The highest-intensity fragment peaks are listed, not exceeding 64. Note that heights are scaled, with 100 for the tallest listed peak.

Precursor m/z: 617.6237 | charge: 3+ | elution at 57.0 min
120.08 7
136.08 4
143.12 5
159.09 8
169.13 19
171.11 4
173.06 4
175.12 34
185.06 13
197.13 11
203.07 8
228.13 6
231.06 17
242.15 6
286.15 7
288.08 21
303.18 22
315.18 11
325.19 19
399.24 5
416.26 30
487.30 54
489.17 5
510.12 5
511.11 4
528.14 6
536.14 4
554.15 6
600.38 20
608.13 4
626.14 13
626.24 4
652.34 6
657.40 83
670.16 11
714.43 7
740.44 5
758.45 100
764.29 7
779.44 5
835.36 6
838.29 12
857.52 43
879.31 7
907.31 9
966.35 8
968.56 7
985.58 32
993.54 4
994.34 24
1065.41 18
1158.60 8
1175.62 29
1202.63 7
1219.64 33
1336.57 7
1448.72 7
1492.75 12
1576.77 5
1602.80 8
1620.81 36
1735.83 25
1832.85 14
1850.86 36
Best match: DDGATGDPVQVTGLALGAR with a calcium ion in place of two protons (+37.947 Da) (unlocalised)
Confidence in the match: 90%
Source protein: IPTL-CTERM protein sorting domain-containing protein (MELA_00855, A0A564ZIL9); Protein positions: 54-72; Organism: Candidatus Methylomirabilis; Observed mass: 1849.849 Da
Labelled peaks: 175.12 y1+, 303.18 y3+, 416.26 y4+, 487.30 y5+, 600.38 y6+, 657.40 y7+, 758.45 y8+, 857.52 y9+, 985.58 y10+, 1492.75 y15+, 1620.81 y17+, 1735.83 y18+, 231.06 b2+, 288.08 b3+, 670.16 b7+, 994.34 b10+, 286.15 y3-NH3+, 399.24 y4-NH3+, 740.44 y8-H2O+, 968.56 y10-NH3+, 1602.80 y17-H2O+, 203.07 a2+, 966.35 a10+, 1850.86 p+, 143.12 internal GL-CO, 169.13 internal PV-CO, 171.11 internal GL, 173.06 internal DG, 197.13 internal PV, 228.13 internal VQ, 242.15 internal GLA, 325.19 internal PVQ

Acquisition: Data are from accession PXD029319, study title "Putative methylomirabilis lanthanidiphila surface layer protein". The sample was obtained from Candidatus Methylomirabilis lanthanidiphila. Digestion protease: trypsin. Instrument of acquisition: Q Exactive.